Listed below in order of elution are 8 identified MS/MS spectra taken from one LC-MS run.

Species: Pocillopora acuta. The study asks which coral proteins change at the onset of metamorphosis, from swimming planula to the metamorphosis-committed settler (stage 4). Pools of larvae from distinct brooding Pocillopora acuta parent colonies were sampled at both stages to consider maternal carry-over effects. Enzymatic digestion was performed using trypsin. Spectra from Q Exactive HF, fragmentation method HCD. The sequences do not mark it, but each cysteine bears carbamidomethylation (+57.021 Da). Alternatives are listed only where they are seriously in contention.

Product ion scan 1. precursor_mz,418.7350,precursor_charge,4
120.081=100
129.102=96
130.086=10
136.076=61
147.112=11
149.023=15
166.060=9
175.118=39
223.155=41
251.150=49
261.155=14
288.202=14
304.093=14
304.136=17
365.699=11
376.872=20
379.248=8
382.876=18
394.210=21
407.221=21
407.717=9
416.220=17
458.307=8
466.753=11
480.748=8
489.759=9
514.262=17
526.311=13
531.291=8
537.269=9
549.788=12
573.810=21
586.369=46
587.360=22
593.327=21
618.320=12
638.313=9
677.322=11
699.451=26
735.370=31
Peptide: FKLHPSVKPTFEGGK
Match probability: 90%
Fragment matches: 120.081 -> imm. F, 129.102 -> y1-H2O, 735.370 -> y7, 573.810 -> y11^2, 382.876 -> y11^3, 261.155 -> y3, 526.311 -> b4, 147.112 -> y1, 130.086 -> y1-NH3, 638.313 -> y6, 537.269 -> y5

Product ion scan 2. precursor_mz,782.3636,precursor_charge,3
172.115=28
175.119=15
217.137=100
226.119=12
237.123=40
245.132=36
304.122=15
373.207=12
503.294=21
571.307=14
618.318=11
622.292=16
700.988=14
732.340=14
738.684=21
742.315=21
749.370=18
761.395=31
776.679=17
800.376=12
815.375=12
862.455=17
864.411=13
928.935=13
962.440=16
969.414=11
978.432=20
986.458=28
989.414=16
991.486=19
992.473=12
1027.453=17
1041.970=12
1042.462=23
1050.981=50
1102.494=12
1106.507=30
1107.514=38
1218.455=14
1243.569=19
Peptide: MLEDEKNEIHDELMDNNKK
Match probability: 99%
Fragment matches: 217.137 -> a2, 1050.981 -> y17^2, 1107.514 -> y18^2, 245.132 -> b2, 1106.507 -> y9, 986.458 -> y16^2, 1042.462 -> y17-NH3^2, 742.315 -> b12^2, 738.684 -> y18^3, 503.294 -> y4, 1243.569 -> y10, 991.486 -> y8, 749.370 -> y6, 862.455 -> y7, 776.679 -> precursor-NH3^3, 622.292 -> y10^2, 989.414 -> b8, 732.340 -> y6-NH3, 700.988 -> y17^3, 928.935 -> y15^2, 864.411 -> y14^2, 800.376 -> y13^2, 1041.970 -> y17-H2O^2, 1102.494 -> b9, 618.318 -> y5

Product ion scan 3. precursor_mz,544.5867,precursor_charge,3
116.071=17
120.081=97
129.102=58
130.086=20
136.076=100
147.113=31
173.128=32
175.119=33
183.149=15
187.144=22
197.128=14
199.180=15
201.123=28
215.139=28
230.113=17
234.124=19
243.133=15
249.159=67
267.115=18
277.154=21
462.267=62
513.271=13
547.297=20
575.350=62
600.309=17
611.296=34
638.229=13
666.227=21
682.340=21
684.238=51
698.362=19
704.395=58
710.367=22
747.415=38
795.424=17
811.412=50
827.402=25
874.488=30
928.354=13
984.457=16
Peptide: AGHDMGDPFEISTVR
Match probability: 90%
Fragment matches: 120.081 -> imm. F, 575.350 -> y5, 462.267 -> y4, 704.395 -> y6, 684.238 -> b7, 175.119 -> y1, 666.227 -> b7-H2O, 928.354 -> b9

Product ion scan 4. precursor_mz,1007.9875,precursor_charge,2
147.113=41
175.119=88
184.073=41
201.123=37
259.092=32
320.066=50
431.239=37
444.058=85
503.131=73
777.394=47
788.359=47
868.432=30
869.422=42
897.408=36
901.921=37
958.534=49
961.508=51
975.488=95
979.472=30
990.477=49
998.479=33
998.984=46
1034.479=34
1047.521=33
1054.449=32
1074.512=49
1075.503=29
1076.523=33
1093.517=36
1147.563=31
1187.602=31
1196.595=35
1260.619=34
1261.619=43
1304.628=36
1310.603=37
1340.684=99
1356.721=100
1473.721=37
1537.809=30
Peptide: FISDYRDHISFINEMK
Match probability: 90%
Fragment matches: 998.984 -> precursor-H2O^2, 869.422 -> b14^2, 147.113 -> y1, 897.408 -> b7, 1034.479 -> b8, 1147.563 -> b9, 868.432 -> y7

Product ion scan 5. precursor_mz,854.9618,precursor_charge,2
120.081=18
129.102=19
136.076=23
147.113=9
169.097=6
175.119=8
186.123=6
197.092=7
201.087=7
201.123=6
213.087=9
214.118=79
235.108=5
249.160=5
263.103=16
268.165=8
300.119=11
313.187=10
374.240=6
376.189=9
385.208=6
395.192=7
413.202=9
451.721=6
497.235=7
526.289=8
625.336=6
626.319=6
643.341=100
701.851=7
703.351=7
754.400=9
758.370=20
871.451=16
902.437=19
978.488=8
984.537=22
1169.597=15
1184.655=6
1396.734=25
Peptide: VNVPDSILLDPGDNIK
Match probability: 99%
Fragment matches: 643.341 -> y6, 214.118 -> b2, 1396.734 -> y13, 984.537 -> y9, 758.370 -> y7, 129.102 -> y1-H2O, 871.451 -> y8, 300.119 -> internal PDS, 313.187 -> b3, 413.202 -> internal PDSI, 147.113 -> y1, 213.087 -> internal PD, 526.289 -> internal PDSIL, 197.092 -> b2-NH3, 497.235 -> internal PGDNI, 1184.655 -> y11, 626.319 -> y6-NH3, 201.123 -> internal SI, 625.336 -> y6-H2O, 374.240 -> y3, 186.123 -> a2

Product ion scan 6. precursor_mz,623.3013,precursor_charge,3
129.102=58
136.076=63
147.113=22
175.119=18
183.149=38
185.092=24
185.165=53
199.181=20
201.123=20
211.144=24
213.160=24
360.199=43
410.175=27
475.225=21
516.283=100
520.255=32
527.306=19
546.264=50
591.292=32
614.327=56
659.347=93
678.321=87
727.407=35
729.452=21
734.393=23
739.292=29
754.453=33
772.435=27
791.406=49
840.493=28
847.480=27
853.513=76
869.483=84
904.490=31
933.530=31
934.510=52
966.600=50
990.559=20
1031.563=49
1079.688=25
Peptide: TDLM(ox)DFPYPIIADQGR
Match probability: 99%
Fragment matches: 659.347 -> y6, 869.483 -> y8, 136.076 -> imm. Y, 546.264 -> y5, 360.199 -> y3, 739.292 -> b6, 772.435 -> y7, 475.225 -> y4, 175.119 -> y1
Another precursor seems to contribute: KLPTSVQVILLSATM(ox)PR, 3+, precursor 624.03. Ions: 520.255 -> y4, 591.292 -> y5, 678.321 -> y6, 791.406 -> y7, 853.513 -> b8, 904.490 -> y8, 966.600 -> b9, 1079.688 -> b10

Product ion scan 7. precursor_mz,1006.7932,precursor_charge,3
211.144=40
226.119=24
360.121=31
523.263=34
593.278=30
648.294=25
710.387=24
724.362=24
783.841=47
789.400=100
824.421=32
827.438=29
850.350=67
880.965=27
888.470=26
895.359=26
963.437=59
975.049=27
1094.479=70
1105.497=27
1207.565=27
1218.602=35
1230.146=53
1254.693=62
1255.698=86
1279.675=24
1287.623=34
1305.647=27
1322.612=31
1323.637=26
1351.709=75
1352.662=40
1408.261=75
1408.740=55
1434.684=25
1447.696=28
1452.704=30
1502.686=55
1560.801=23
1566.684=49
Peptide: ASVHQPDCPLLSFPM(ox)DIMISDNEETR
Match probability: 90%
Fragment matches: 1094.479 -> y9, 850.350 -> y7, 963.437 -> y8, 1502.686 -> y13-CH4SO, 1566.684 -> y13, 783.841 -> y13^2, 1218.602 -> b11, 1287.623 -> b12-H2O, 523.263 -> b5, 1322.612 -> y11, 360.121 -> internal PM(ox)D, 1452.704 -> b13, 1207.565 -> y10, 1305.647 -> b12, 1105.497 -> b10, 895.359 -> b8, 1434.684 -> b13-H2O, 648.294 -> y5

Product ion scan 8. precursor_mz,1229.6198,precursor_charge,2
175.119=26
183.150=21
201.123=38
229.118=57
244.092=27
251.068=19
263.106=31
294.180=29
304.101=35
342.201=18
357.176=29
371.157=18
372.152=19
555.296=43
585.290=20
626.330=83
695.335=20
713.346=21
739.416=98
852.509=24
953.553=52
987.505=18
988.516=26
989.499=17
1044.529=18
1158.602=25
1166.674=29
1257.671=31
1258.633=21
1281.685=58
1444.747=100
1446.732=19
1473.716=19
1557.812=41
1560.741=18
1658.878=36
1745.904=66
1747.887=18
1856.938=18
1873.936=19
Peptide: EVIDQQSTLYDNVTIIANFFK
Match probability: 90%
Fragment matches: 1444.747 -> y12, 739.416 -> y6, 626.330 -> y5, 1745.904 -> y15, 1281.685 -> y11, 229.118 -> b2, 953.553 -> y8, 555.296 -> y4, 1557.812 -> y13, 201.123 -> a2, 1658.878 -> y14, 357.176 -> internal IDQ, 294.180 -> y2, 1166.674 -> y10, 244.092 -> internal DQ, 852.509 -> y7, 713.346 -> b6, 695.335 -> b6-H2O, 585.290 -> b5, 1873.936 -> y16, 372.152 -> internal DQQ, 1856.938 -> y16-NH3, 342.201 -> b3